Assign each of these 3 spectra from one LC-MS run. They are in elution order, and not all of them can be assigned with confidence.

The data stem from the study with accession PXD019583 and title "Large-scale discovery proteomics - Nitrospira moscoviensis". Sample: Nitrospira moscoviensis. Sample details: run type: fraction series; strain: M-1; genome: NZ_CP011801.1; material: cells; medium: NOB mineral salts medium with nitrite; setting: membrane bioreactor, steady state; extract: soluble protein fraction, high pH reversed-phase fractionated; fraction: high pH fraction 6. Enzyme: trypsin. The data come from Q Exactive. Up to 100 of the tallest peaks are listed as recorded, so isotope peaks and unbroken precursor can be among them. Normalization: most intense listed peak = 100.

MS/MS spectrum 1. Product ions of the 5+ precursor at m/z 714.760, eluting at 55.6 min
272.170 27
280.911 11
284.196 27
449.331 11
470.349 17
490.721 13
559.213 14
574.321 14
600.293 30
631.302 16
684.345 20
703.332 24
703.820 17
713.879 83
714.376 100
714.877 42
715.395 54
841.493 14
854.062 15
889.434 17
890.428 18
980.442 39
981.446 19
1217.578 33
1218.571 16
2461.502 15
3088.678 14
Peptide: AVILSAGGVIEPHHLHLSSSASPAQEPDHTEEPR with an M+1 precursor
Probability correct: 55%
Lower-ranked matches: none
Matched peaks: y2 272.170; b3 284.196; y8^2+ 490.721; y5 631.302; y8 980.442; y8 13C 981.446

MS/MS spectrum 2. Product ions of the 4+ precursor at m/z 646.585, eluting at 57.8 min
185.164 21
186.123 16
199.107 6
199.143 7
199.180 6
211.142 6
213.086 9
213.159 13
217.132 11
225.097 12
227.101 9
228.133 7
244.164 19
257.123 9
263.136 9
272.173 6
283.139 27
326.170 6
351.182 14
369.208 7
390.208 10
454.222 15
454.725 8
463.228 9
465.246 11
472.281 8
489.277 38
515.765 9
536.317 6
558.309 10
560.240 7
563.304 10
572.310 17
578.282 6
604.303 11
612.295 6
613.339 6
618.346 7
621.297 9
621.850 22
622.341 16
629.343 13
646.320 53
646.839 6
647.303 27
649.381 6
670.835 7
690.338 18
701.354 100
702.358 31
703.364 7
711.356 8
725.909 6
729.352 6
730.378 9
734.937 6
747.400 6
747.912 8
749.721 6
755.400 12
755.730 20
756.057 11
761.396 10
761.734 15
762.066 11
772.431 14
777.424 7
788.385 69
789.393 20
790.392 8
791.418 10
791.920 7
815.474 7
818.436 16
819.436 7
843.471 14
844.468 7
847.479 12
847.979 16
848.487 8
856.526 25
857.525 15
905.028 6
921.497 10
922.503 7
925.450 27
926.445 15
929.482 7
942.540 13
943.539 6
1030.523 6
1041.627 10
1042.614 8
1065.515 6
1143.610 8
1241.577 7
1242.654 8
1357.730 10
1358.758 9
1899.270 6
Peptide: N[+0.9840]GKPFRIDTIVVSTQHSPDVTNR with an M+1 precursor
Probability correct: 90%
Lower-ranked matches: none
Protein: S-adenosylmethionine synthase (metK, A0A0K2G880)
Residues: 171-193
Matched peaks: internal IV-28 185.164; internal GK 186.123; internal VV 199.143; internal PD 213.086; internal IV 213.159; internal HS 225.097; b3-18 283.139; y6^2+ 351.182; y3 390.208; y8-18^2+ 454.222; y8-18^2+ 13C 454.725; y8^2+ 463.228; b8^2+ 465.246; y4 489.277; b9^2+ 515.765; b10-18^2+ 563.304; b10^2+ 572.310; y5 604.303; y11-18^2+ 612.295; b11-17^2+ 613.339; y11^2+ 621.297; b11^2+ 621.850; internal PFRID 629.343; y12^2+ 670.835; y6 701.354; y6 13C 702.358; y6 13C2 703.364; y13-18^2+ 711.356; y20^3+ 761.396; y20^3+ 13C 761.734; y20^3+ 13C2 762.066; y7 788.385; y7 13C 789.393; y7 13C2 790.392; y15-18^2+ 818.436; y8 925.450; y8 13C 926.445; b8 929.482; b9 1030.523; b10 1143.610; y11 1241.577

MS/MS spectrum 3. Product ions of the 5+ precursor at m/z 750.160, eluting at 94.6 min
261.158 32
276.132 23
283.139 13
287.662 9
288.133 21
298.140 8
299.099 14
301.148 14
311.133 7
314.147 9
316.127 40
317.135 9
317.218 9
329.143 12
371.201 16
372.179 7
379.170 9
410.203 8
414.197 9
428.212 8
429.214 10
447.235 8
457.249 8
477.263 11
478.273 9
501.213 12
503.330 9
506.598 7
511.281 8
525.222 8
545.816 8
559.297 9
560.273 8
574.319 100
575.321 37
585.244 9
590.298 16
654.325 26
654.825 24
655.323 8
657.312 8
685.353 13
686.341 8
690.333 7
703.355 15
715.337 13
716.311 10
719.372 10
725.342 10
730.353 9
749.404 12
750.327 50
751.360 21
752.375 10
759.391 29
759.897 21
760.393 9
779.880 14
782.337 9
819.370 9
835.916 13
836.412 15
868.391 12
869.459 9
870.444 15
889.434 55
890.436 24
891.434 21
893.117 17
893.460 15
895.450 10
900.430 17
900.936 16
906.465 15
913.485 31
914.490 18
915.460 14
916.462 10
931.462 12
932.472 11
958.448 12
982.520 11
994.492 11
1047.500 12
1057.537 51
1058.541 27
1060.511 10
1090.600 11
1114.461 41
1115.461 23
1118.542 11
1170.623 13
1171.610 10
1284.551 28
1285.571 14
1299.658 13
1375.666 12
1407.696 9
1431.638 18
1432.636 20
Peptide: VSSVEDLNAN[+0.9840]GFSTLTTQAHQDVIGNGVWEPSGSVK with an M+2 precursor
Probability correct: 30%
Lower-ranked matches: VSSVEDLNANGFSTLTTQAHQDVIGN[+0.9840]GVWEPSGSVK with an M+2 precursor, probability 15%; VSSVEDLN[+0.9840]ANGFSTLTTQAHQDVIGNGVWEPSGSVK with an M+2 precursor, probability 5%
Matched peaks for the leading candidate: y6^2+ 287.662; y5 477.263; y6 574.319; y6 13C 575.321; y7-18 685.353; y7-17 686.341; y7 703.355; b7 730.353; y8 889.434; y8 13C 890.436; y8 13C2 891.434; y18-18^2+ 931.462